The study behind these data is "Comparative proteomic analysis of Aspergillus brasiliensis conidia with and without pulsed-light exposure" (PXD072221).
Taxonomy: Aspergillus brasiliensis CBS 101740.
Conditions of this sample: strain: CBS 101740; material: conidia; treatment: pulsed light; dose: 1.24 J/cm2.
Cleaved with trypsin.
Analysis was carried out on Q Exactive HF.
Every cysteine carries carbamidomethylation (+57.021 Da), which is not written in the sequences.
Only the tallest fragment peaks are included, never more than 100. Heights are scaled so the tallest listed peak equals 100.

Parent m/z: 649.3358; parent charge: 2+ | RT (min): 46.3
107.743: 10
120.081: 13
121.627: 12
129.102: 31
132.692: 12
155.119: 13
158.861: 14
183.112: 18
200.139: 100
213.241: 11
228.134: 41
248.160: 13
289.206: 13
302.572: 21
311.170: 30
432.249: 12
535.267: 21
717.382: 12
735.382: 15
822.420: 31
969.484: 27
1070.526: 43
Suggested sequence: NLTFSSISAETK
ID confidence: very strong
Modified residues: none
Molecular formula: C56H92N14O21
Intensity explained: 74%
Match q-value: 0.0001
Protein match: PCI domain-containing protein (ASPBRDRAFT_194194, A0A1L9UNM1)
Position in protein: 294-305
Protein's organism: Aspergillus brasiliensis
Neutral mass: 1296.657 Da
Ion assignments:
ion	m/z
y2+	248.160
y5+	535.267
y7+	735.382
y8+	822.420
y9+	969.484
y10+	1070.526
b2+	228.134
y1-H2O+	129.102
y7-H2O+	717.382
b3-H2O+	311.170
a2+	200.139
F immonium	120.081